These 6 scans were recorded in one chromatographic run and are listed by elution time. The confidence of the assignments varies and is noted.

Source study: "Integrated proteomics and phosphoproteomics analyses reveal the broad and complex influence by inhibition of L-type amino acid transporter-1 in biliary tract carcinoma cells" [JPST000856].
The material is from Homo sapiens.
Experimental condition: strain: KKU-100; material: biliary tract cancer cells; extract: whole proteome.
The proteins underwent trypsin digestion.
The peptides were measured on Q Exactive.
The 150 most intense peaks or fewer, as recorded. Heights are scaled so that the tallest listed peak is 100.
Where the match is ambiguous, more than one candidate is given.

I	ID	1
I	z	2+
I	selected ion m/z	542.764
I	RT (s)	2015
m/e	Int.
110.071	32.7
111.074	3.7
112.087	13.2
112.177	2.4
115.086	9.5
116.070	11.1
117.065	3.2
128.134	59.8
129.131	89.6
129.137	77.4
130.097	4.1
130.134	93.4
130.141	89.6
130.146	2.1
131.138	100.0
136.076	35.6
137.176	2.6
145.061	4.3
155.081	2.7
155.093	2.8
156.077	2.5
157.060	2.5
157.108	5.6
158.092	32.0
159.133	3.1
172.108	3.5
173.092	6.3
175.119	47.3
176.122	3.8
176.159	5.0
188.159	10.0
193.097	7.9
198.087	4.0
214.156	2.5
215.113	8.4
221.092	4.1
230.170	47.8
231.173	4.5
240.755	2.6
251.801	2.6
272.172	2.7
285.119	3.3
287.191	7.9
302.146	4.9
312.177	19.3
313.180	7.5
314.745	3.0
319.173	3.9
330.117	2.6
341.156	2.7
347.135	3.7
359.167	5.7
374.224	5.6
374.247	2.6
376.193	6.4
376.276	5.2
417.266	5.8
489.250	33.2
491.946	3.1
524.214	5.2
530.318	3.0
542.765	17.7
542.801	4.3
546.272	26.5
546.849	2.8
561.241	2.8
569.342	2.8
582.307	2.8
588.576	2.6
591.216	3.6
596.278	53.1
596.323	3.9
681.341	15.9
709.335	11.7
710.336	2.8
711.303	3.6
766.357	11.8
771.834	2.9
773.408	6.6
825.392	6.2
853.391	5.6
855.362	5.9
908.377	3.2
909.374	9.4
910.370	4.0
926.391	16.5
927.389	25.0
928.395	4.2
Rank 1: (+229.16)-GSDGYGSGR
Probability: 99%
PTMs: a TMT 6/10/11-plex tag on the N-terminus | Observed mass: 1083.513 Da
Ion assignments: 112.087 is immonium R-NH3, 117.065 is int GS-CO, 128.134 is reporter ion, 129.131 is reporter ion, 129.137 is reporter ion, 130.134 is reporter ion, 130.141 is reporter ion, 130.146 is reporter ion, 131.138 is reporter ion, 136.076 is immonium Y, 145.061 is int GS, 157.108 is y1-H2O+, 158.092 is y1-NH3+, 175.119 is y1+, 176.122 is y1+ isotope, 193.097 is int GY-CO, 215.113 is y2-NH3+, 221.092 is int GY, 230.170 is whole tag, 231.173 is whole tag isotope, 287.191 is b1+, 302.146 is y3-NH3+, 319.173 is y3+, 359.167 is y4-NH3+, 374.224 is b2+, 376.193 is y4+, 489.250 is b3+, 542.765 is parent++, 546.272 is b4+, 596.278 is y6+, 681.341 is a5+, 709.335 is b5+, 710.336 is b5+ isotope, 711.303 is y7+, 766.357 is b6+, 825.392 is a7+, 853.391 is b7+

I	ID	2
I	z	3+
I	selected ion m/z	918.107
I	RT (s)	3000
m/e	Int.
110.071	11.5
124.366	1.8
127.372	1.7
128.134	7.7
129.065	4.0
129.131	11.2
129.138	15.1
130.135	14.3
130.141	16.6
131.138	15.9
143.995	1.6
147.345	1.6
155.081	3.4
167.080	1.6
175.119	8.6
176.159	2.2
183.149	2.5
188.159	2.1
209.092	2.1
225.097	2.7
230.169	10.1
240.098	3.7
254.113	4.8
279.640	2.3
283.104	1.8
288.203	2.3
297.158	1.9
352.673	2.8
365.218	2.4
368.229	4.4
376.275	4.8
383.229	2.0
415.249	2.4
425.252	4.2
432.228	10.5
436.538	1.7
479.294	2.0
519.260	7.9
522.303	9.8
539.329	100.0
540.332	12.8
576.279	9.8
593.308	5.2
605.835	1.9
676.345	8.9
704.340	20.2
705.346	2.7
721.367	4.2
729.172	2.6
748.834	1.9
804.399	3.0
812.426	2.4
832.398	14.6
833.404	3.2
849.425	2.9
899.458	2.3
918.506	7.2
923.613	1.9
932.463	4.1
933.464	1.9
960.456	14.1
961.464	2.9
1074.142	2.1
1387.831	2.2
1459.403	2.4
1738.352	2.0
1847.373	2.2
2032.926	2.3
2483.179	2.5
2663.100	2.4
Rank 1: (+229.16)-GHETTGHT(+79.97)YERVLQQQGSQER at M+2
Probability: 40%
Not ruled out: (+229.16)-GHETTGHTY(+79.97)ERVLQQQGSQER at M+2 (40%)
Same sequence; the site is what is uncertain.
Observed mass: 2751.299 Da (M+2 peak)
Ion assignments, taking the likeliest candidate: 110.071 is immonium H, 128.134 is reporter ion, 129.131 is reporter ion, 129.138 is reporter ion, 130.135 is reporter ion, 130.141 is reporter ion, 131.138 is reporter ion, 175.119 is y1+, 279.640 is y5-H2O++, 352.673 is y6++, 432.228 is y3+, 519.260 is y4+, 576.279 is y5+, 704.340 is y6+, 705.346 is y6+ isotope, 812.426 is b6+, 832.398 is y7+, 833.404 is y7+ isotope, 960.456 is y8+, 961.464 is y8+ isotope

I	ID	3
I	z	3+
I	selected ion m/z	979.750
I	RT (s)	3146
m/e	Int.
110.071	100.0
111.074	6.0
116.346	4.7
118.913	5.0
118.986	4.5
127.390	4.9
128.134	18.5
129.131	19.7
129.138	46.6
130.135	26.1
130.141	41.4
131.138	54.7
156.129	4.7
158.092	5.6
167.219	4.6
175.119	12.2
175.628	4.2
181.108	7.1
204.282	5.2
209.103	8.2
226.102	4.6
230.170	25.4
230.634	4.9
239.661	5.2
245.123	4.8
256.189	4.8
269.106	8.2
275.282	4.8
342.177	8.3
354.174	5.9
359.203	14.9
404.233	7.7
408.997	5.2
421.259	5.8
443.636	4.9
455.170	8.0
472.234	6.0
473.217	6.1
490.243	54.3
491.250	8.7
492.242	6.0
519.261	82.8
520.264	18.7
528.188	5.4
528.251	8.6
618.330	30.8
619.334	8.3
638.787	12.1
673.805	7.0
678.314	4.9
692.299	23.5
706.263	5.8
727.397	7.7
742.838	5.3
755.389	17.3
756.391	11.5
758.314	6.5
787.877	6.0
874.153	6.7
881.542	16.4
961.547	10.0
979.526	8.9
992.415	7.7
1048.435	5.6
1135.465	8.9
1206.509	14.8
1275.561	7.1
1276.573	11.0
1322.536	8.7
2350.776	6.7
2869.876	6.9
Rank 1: (+229.16)-SSDVHSSGSSDAHMDASGPSDSDMPSR at M+2
Probability: 99%
PTMs: a TMT 6/10/11-plex tag on the N-terminus | Observed mass: 2936.228 Da (M+2 peak)
Ion assignments: 110.071 is immonium H, 111.074 is immonium H isotope, 128.134 is reporter ion, 129.131 is reporter ion, 129.138 is reporter ion, 130.135 is reporter ion, 130.141 is reporter ion, 131.138 is reporter ion, 158.092 is y1-NH3+, 175.119 is y1+, 181.108 is int AH-CO, 209.103 is int AH, 230.170 is whole tag, 245.123 is y2-NH3+, 269.106 is int HM, 342.177 is y3-NH3+, 359.203 is y3+, 404.233 is b2+, 455.170 is int DAHM, 472.234 is y4-H2O+, 473.217 is y4-NH3+, 490.243 is y4+, 491.250 is y4+ isotope, 519.261 is b3+, 520.264 is b3+ isotope, 528.251 is b9-H2O++, 618.330 is b4+, 619.334 is b4+ isotope, 673.805 is b12++, 692.299 is y6+, 727.397 is a5+, 755.389 is b5+, 756.391 is b5+ isotope, 1048.435 is y10+, 1135.465 is y11+, 1206.509 is y12+, 1275.561 is b11+, 1276.573 is b11+ isotope

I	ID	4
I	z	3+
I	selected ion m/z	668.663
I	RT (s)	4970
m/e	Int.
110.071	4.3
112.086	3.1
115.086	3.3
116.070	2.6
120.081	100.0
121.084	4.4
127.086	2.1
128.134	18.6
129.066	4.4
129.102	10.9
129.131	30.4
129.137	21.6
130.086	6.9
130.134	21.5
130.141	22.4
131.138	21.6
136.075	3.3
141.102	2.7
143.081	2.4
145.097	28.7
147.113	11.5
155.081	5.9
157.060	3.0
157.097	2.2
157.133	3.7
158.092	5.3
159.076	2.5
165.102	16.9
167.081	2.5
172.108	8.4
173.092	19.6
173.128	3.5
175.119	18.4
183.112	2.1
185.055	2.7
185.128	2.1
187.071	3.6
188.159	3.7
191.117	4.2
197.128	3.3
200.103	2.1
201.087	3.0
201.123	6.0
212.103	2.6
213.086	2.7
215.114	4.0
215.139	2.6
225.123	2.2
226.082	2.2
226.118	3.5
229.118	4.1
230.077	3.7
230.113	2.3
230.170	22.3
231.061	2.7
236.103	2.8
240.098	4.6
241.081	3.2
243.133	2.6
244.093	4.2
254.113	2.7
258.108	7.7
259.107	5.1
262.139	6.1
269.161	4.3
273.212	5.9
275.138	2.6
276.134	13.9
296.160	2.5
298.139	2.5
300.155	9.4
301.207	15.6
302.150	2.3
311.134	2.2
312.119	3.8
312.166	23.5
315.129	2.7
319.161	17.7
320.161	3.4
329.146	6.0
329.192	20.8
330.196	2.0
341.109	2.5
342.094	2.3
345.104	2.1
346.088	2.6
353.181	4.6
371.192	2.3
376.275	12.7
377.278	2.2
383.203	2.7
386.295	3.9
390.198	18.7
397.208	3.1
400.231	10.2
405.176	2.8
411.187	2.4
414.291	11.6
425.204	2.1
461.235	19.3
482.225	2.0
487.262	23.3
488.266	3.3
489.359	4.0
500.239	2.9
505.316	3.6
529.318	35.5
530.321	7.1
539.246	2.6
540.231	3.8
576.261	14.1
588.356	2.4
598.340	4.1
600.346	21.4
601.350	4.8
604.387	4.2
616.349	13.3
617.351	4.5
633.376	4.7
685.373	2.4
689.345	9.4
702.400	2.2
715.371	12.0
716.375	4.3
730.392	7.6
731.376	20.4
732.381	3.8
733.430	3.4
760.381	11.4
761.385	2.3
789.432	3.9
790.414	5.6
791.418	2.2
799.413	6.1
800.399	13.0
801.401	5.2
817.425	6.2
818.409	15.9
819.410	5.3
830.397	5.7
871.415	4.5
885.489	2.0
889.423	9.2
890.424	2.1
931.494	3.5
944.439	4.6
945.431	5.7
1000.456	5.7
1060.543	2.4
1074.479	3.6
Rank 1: (+229.16)-ALDSN(+0.98)SLENDDLSAPGR
Probability: 45%
Not ruled out: (+229.16)-ALDSNSLEN(+0.98)DDLSAPGR (45%)
Same sequence; the site is what is uncertain.
Observed mass: 2002.967 Da
Ion assignments, taking the likeliest candidate: 112.086 is immonium R-NH3, 128.134 is reporter ion, 129.131 is reporter ion, 129.137 is reporter ion, 130.134 is reporter ion, 130.141 is reporter ion, 131.138 is reporter ion, 158.092 is y1-NH3+, 165.102 is y3++, 175.119 is y1+, 215.114 is y2-NH3+, 226.118 is int APG, 230.170 is whole tag, 273.212 is a1+, 301.207 is b1+, 312.166 is y3-NH3+, 329.192 is y3+, 330.196 is y3+ isotope, 345.104 is int NDD, 383.203 is y4-NH3+, 386.295 is a2+, 400.231 is y4+, 414.291 is b2+, 487.262 is y5+, 488.266 is y5+ isotope, 529.318 is b3+, 530.321 is b3+ isotope, 588.356 is a4+, 598.340 is b4-H2O+, 600.346 is y6+, 601.350 is y6+ isotope, 616.349 is b4+, 617.351 is b4+ isotope, 715.371 is y7+, 716.375 is y7+ isotope, 731.376 is b5+, 732.381 is b5+ isotope, 790.414 is a6+, 791.418 is a6+ isotope, 800.399 is b6-H2O+, 801.401 is b6-H2O+ isotope, 818.409 is b6+, 819.410 is b6+ isotope, 830.397 is y8+, 931.494 is b7+, 944.439 is y9+, 1060.543 is b8+

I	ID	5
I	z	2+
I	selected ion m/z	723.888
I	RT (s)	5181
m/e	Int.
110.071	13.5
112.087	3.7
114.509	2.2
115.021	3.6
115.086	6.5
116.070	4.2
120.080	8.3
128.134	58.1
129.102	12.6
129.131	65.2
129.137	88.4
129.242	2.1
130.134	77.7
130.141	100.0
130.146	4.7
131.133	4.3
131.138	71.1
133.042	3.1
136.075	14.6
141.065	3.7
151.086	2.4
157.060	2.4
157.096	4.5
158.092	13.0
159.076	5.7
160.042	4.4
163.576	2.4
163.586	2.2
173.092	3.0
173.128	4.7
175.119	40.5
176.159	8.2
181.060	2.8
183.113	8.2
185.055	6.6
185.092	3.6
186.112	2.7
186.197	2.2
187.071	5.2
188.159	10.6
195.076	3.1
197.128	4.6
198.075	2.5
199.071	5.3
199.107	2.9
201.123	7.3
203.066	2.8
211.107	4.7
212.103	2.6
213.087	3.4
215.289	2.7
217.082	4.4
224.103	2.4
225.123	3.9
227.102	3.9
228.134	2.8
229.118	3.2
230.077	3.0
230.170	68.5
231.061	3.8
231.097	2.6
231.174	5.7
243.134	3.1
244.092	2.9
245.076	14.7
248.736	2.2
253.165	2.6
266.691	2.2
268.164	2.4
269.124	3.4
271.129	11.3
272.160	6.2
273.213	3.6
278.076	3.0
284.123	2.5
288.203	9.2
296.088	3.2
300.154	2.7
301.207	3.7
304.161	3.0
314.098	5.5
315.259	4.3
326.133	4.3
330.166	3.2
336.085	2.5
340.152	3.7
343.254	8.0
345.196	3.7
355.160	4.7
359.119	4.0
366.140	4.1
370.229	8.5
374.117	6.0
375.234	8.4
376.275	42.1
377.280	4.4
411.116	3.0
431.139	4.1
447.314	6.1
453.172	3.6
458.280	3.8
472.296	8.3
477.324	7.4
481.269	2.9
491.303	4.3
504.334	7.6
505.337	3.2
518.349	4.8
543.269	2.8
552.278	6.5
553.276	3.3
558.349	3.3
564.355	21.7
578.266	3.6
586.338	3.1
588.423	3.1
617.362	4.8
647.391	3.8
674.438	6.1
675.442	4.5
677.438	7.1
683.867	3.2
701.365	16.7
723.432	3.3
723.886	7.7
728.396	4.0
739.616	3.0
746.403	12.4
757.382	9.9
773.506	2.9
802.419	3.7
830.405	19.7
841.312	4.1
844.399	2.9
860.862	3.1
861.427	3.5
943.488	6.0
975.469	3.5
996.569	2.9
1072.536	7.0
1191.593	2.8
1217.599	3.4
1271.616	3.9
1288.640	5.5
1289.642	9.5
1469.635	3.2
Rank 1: (+229.16)-LENDQ(+0.98)IESLR
Probability: 99%
PTMs: a TMT 6/10/11-plex tag on the N-terminus and deamidation on Q5 | Observed mass: 1445.761 Da
Ion assignments: 112.087 is immonium R-NH3, 128.134 is reporter ion, 129.131 is reporter ion, 129.137 is reporter ion, 130.134 is reporter ion, 130.141 is reporter ion, 130.146 is reporter ion, 131.133 is reporter ion, 131.138 is reporter ion, 158.092 is y1-NH3+, 175.119 is y1+, 230.170 is whole tag, 231.174 is whole tag isotope, 288.203 is y2+, 315.259 is a1+, 330.166 is int IES, 343.254 is b1+, 359.119 is int END, 375.234 is y3+, 472.296 is b2+, 558.349 is a3+, 586.338 is b3+, 617.362 is y5+, 701.365 is b4+, 723.886 is parent++, 728.396 is y6-H2O+, 746.403 is y6+, 802.419 is a5+, 830.405 is b5+, 844.399 is y7-NH3+, 861.427 is y7+, 943.488 is b6+, 975.469 is y8+, 1072.536 is b7+

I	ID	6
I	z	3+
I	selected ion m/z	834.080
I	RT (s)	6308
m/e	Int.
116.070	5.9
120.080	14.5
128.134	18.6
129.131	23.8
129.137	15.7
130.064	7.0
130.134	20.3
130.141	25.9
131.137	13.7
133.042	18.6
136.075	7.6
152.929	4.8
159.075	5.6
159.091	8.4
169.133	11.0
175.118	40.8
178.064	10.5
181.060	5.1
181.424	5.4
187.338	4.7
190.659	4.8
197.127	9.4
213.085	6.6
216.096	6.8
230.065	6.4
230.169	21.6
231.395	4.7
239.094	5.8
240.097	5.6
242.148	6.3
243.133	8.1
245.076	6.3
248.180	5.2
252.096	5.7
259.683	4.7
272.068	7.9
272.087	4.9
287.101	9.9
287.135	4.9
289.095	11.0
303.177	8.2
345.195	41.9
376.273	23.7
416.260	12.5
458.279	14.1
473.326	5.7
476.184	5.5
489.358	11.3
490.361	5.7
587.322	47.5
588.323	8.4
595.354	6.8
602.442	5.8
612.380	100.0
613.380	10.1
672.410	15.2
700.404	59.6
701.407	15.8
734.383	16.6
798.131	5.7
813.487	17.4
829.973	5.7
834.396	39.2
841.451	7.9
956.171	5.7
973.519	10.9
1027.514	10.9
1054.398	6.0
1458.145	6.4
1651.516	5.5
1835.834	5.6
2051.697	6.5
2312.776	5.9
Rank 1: (+229.16)-N(+0.98)IELIC(+57.02)QENEGENDPVLQR
Probability: 99%
PTMs: a TMT 6/10/11-plex tag on the N-terminus, deamidation on N1 and carbamidomethylation on C6 | Observed mass: 2499.218 Da
Ion assignments: 128.134 is reporter ion, 129.131 is reporter ion, 129.137 is reporter ion, 130.134 is reporter ion, 130.141 is reporter ion, 131.137 is reporter ion, 133.042 is immonium C(cam), 169.133 is int PV-CO, 175.118 is y1+, 197.127 is int PV, 213.085 is int DP, 230.169 is whole tag, 242.148 is int LQ, 243.133 is int IE, 289.095 is int C(+57.02)Q, 303.177 is y2+, 345.195 is b1+, 416.260 is y3+, 458.279 is b2+, 587.322 is b3+, 588.323 is b3+ isotope, 595.354 is y5-NH3+, 612.380 is y5+, 613.380 is y5+ isotope, 672.410 is a4+, 700.404 is b4+, 701.407 is b4+ isotope, 813.487 is b5+, 841.451 is y7+, 973.519 is b6+, 1027.514 is y9+